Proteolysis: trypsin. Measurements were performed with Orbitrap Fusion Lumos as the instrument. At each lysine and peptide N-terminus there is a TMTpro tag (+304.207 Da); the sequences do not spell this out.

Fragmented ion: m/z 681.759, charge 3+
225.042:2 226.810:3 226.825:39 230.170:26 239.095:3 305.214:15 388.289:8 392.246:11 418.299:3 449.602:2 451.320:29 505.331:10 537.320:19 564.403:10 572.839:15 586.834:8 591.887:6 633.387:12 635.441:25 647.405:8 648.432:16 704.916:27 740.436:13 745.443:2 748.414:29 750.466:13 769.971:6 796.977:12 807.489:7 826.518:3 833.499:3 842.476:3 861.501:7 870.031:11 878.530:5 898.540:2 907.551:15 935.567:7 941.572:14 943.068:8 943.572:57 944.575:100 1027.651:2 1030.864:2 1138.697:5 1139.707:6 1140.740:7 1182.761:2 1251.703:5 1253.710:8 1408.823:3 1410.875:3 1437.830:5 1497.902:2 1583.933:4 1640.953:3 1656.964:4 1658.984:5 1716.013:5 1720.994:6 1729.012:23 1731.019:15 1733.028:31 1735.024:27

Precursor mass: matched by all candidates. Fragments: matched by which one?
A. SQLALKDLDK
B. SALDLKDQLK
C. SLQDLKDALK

SLQDLKDALK, candidate C. Ion types: b and y; matched: 6 for A, 7 for B and 20 for C.

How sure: confident, 99%
Ion assignments: 305.214 whole tag, 392.246 b1, 451.320 y1, 505.331 b2, 564.403 y2, 591.887 y5++, 633.387 b3, 635.441 y3, 647.405 b6++, 648.432 y6++, 704.916 b7++, 740.436 b8++, 748.414 b4, 750.466 y4, 769.971 y8++, 796.977 b9++, 826.518 y9++, 833.499 a5, 861.501 b5, 1182.761 y5, 1408.823 b7, 1410.875 y7